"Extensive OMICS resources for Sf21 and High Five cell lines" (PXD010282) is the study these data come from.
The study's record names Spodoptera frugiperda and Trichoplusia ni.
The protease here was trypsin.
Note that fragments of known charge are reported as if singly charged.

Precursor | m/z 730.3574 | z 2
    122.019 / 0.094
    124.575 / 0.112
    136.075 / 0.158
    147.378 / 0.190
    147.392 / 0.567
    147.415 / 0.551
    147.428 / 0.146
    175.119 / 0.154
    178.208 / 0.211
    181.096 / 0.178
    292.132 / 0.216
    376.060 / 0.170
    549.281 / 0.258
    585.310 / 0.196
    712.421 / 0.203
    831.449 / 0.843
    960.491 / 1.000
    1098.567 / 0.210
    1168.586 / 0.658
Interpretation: YQAHETSAHFIR
Match confidence: strong
Modified residues: none
Molecular formula: C65H94N20O19
Theoretical neutral mass: 1458.7004 Da
Matched intensity: 54%
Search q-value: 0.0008
Neutral mass: 1458.700 Da
Order not shown by the fragments: Y1-Q2, T6-I11
Peak annotations: y1 = 175.119, y7 = 831.449, y8 = 960.491, y9++ = 549.281, y10 = 1168.586, b2 = 292.132, imm(Y) = 136.075